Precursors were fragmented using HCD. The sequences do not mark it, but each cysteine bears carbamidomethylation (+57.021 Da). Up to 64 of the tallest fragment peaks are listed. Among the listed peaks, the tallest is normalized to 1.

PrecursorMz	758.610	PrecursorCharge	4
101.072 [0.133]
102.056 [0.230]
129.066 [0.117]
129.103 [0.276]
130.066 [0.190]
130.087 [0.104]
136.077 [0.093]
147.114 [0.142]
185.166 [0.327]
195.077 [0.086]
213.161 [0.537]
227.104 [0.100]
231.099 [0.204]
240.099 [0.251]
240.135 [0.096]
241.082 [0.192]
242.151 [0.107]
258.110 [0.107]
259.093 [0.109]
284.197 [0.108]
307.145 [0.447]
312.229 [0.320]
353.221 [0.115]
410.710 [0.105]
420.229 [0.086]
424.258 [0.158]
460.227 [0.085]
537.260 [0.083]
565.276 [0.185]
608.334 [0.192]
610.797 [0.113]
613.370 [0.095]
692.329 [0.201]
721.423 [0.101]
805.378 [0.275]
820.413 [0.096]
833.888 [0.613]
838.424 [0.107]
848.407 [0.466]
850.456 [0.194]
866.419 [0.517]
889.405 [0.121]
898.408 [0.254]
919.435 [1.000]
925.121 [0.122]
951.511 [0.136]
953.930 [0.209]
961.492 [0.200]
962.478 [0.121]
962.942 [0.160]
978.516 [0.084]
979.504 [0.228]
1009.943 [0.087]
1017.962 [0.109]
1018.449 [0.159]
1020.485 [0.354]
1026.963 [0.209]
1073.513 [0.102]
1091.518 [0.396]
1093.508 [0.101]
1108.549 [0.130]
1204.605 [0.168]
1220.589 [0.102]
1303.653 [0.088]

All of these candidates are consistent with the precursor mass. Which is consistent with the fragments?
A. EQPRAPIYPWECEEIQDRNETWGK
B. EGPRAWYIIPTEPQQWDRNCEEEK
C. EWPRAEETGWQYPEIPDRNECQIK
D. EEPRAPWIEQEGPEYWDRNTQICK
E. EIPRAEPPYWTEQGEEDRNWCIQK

D, sequence EEPRAPWIEQEGPEYWDRNTQICK. A count of matched b and y ions gives 2 for A, 2 for B, 2 for C, 16 for D and 2 for E.

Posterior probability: 0.99
Interpreted peaks: imm Q (101.072) | a1 (102.056) | y1-H2O (129.103) | y1-NH3 (130.087) | imm Y (136.077) | y1 (147.114) | internal-EP (227.104) | a2 (231.099) | internal-EQ-H2O (240.099) | b2-H2O (241.082) | internal-QI (242.151) | internal-EQ (258.110) | b2 (259.093) | y2 (307.145) | y3 (420.229) | y12^3+ (537.260) | b5-H2O (565.276) | internal-PRAPW (608.334) | y9^2+ (610.797) | y10^2+ (692.329) | y12^2+ (805.378) | y13^2+ (833.888) | a7 (838.424) | b7-H2O (848.407) | b7 (866.419) | y14-H2O^2+ (889.405) | y14^2+ (898.408) | y22^3+ (925.121) | a8 (951.511) | y15-NH3^2+ (953.930) | b8-H2O (961.492) | b8-NH3 (962.478) | b8 (979.504) | y16-H2O^2+ (1017.962) | y16-NH3^2+ (1018.449) | y16^2+ (1026.963) | b9-NH3 (1091.518) | b9 (1108.549) | y9 (1220.589)